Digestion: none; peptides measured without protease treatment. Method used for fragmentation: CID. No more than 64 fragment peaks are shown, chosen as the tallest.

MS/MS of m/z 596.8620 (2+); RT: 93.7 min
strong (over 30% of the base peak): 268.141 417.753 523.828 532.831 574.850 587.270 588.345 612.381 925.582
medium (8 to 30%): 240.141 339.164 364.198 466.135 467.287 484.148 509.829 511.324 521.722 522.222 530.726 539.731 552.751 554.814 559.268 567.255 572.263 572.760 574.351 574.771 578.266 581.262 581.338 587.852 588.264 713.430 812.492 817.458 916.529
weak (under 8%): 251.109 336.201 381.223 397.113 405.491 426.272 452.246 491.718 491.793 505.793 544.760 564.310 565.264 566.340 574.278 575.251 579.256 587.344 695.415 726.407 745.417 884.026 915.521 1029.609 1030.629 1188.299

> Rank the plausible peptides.
[Gln->pyro-Glu]-QRLVTPRVLQ
Est. probability: 0.99
Also possible: none

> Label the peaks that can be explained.
m/z 612.381: y5
m/z 713.430: y6
m/z 812.492: y7
m/z 925.582: y8
m/z 268.141: b2
m/z 381.223: b3
m/z 581.338: b5
m/z 417.753: b7^2
m/z 467.287: b8^2
m/z 523.828: b9^2
m/z 695.415: y6-H2O
m/z 532.831: y9-NH3^2
m/z 251.109: b2-NH3
m/z 364.198: b3-NH3
m/z 564.310: b5-NH3
m/z 817.458: b7-NH3
m/z 916.529: b8-NH3
m/z 1029.609: b9-NH3
m/z 240.141: a2
m/z 587.852: parent-H2O^2
m/z 588.345: parent-NH3^2

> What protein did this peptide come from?
Small ribosomal subunit protein eS6 (RPS6, P62753), residues 177 to 186.

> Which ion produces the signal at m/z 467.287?
m/z 467.287 represents b8^2, namely the first 8 residues (QRLVTPRV), charge 2+.

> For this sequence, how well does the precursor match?
The calculated m/z is 596.8617, so the error is +0.5 ppm.

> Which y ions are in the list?
y5, y6, y7 and y8.